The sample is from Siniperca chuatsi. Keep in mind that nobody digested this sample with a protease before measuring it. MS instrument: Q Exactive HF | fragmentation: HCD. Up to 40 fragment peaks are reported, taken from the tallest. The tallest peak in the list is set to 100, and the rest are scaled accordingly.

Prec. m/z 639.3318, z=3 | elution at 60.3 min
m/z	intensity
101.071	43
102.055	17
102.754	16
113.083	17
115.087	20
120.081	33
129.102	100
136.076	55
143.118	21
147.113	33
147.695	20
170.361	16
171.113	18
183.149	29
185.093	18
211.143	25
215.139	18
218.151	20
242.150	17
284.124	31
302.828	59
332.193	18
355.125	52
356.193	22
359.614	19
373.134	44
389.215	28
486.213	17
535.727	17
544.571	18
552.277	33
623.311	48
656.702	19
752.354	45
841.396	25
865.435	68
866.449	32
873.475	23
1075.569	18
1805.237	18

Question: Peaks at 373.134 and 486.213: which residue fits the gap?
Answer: It works out to 113.079, which fits leucine or isoleucine (L/I) (residue mass 113.084).

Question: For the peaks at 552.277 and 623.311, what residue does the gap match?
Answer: Difference 71.034, in line with alanine (A) (residue mass 71.037).

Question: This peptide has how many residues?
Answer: Length: 18 residues.

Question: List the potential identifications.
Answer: EDQIVAANPLLEAYGNAK
Probability: 99%
Competing matches: none

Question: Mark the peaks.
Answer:
| m/z | ion |
|---|---|
| 101.071 | immonium Q |
| 102.055 | a1 |
| 129.102 | y1-H2O |
| 136.076 | immonium Y |
| 143.118 | internal-VA-CO |
| 147.113 | y1 |
| 171.113 | internal-VA |
| 183.149 | internal-PL-CO |
| 211.143 | internal-PL |
| 218.151 | y2 |
| 242.150 | internal-QI |
| 332.193 | y3 |
| 355.125 | b3-H2O |
| 356.193 | internal-VAAN |
| 373.134 | b3 |
| 389.215 | y4 |
| 486.213 | b4 |
| 552.277 | y5 |
| 623.311 | y6 |
| 752.354 | y7 |
| 841.396 | b8 |
| 865.435 | y8 |
| 1075.569 | y10 |

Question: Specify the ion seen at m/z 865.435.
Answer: The peak at m/z 865.435 is y8: the last 8 residues (LEAYGNAK), charge 1+.

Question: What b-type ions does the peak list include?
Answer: b3, b4 and b8.

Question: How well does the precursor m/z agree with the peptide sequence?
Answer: Calculation gives m/z 639.3302, hence an error of +2.5 ppm.

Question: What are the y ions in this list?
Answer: y1, y2, y3, y4, y5, y6, y7, y8 and y10.